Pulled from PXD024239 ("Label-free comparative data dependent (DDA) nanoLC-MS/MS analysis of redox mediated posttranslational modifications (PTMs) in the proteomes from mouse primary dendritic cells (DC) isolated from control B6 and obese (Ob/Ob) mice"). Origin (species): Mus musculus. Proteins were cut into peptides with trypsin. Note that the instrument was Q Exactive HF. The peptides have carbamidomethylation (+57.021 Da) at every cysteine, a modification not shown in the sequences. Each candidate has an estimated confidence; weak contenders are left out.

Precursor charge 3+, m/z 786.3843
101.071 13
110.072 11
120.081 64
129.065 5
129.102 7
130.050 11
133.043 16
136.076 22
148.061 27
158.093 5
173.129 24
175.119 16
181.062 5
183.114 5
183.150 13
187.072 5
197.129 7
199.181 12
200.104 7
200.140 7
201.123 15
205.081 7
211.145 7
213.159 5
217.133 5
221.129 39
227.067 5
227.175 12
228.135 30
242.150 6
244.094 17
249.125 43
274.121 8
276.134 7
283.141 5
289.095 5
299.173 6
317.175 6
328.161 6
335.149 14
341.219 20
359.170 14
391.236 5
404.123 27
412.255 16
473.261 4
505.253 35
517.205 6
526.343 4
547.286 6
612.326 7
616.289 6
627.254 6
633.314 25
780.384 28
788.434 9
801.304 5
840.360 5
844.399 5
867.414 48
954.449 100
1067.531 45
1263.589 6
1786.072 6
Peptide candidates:
  TFVQAQLCQDVLSSFQGLCR, probability 0.99
Mods: only the fixed ones | Molecular formula: C101H161N29O32S2 | Calculated mass: 2356.1304 Da | Bond coverage: 11 of 19 | From protein: [F-actin]-monooxygenase MICAL1 (Mical1, Q8VDP3) | Peptide ends: one end was not made by the enzyme | Order not fixed by the main ion series: T1-F2, V3-A5, Q6-L7, C8-V11, G17-L18
Assignments:
| m/z | ion |
|---|---|
| 101.07 | Imm-Q |
| 120.08 | Imm-F |
| 133.04 | Imm-C(cam) |
| 158.09 | y_1-NH3 |
| 173.13 | int LS-CO |
| 175.12 | y_1 |
| 183.11 | int LS-H2O |
| 200.10 | int QA |
| 200.14 | int VQ-CO |
| 201.12 | int LS |
| 213.16 | int VL |
| 221.13 | a_2 |
| 228.14 | int VQ |
| 242.15 | int QL |
| 244.09 | int QD |
| 249.13 | b_2 |
| 274.12 | int LC |
| 276.13 | int FQ |
| 289.10 | int CQ |
| 299.17 | int VQA |
| 328.16 | int QAQ |
| 335.15 | y_2 |
| 404.12 | int CQD |
| 505.25 | y_4 |
| 517.21 | int LCQD |
| 547.29 | b_5 |
| 616.29 | y_5-NH3 |
| 633.31 | y_5 |
| 780.38 | y_6 |
| 788.43 | b_7 |
| 867.41 | y_7 |
| 954.45 | y_8 |
| 1067.53 | y_9 |